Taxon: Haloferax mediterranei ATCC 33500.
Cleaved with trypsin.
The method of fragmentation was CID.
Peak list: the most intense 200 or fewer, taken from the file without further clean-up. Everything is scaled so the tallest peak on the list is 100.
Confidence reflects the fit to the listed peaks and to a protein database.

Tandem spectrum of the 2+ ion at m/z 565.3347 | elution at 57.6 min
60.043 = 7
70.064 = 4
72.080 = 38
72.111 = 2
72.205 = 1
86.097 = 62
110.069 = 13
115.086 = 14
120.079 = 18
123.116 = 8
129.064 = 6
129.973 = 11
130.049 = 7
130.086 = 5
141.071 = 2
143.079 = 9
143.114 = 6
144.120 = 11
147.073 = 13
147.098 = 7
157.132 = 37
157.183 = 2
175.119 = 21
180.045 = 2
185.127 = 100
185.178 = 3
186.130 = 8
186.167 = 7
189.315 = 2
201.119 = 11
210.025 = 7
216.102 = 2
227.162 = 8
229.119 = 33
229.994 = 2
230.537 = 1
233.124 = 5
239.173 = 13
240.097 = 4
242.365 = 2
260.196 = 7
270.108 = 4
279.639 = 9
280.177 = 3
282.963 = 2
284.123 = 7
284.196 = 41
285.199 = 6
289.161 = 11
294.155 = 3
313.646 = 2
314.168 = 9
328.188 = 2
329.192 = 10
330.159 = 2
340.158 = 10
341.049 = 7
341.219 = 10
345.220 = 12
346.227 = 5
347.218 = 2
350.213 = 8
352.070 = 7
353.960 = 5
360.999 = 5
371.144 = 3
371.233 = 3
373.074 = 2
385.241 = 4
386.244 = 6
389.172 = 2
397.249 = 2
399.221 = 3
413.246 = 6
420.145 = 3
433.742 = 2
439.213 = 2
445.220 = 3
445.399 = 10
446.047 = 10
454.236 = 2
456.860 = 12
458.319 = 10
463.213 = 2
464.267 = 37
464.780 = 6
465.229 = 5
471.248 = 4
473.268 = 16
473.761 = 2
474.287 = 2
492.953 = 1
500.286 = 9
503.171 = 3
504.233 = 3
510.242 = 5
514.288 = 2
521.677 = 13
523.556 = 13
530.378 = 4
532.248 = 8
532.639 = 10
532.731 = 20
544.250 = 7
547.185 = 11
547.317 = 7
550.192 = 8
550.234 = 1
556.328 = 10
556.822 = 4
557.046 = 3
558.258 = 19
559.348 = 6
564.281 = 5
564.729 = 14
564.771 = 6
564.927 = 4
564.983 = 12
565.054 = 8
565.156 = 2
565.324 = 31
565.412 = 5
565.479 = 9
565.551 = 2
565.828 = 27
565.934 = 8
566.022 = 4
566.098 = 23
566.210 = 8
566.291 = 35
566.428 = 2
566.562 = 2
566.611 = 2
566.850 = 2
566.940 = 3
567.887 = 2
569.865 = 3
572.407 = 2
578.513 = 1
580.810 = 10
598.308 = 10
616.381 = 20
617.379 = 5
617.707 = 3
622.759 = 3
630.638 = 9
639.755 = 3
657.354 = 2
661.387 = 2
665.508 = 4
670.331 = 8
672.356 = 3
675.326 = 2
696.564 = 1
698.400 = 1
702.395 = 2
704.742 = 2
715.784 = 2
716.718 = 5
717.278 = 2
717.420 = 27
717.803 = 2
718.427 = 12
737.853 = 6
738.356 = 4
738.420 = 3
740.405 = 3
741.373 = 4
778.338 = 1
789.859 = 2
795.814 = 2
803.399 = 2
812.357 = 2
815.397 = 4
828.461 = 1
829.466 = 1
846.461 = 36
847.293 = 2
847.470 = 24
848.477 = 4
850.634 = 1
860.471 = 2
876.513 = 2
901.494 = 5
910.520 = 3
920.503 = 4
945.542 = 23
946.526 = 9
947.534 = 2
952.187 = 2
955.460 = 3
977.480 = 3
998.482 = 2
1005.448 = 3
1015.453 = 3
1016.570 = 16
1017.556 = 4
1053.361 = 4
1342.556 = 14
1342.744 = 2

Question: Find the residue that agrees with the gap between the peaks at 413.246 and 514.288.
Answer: Observed difference: 101.042. Matching residue: threonine (T). Residue mass: 101.048.

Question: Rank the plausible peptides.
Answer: LAVETGTLGIR
Estimated confidence: 0.99

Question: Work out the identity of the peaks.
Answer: immonium V = 72.080, immonium L/I = 86.097, a2 = 157.132, y1 = 175.119, b2 = 185.127, b2 iso1 = 186.130, VE internal = 229.119, y5²⁺ = 280.177, b3 = 284.196, b3 iso1 = 285.199, y3 = 345.220, y7-H2O²⁺ = 350.213, a4 = 385.241, b4 = 413.246, y9-H2O²⁺ = 464.267, y9²⁺ = 473.268, y10-NH3²⁺ = 500.286, b5 = 514.288, p-H2O²⁺ = 556.328, p-NH3²⁺ = 556.822, y5 = 559.348, y6 = 616.381, y6 iso1 = 617.379, b7 = 672.356, y7 = 717.420, y7 iso1 = 718.427, y8-H2O = 828.461, y8-H2O iso1 = 829.466, y8 = 846.461, y8 iso1 = 847.470, y8 iso2 = 848.477, y9 = 945.542, y10 = 1016.570

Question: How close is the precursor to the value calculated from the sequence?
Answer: That is an error of +4.0 ppm, since the calculated m/z is 565.3324.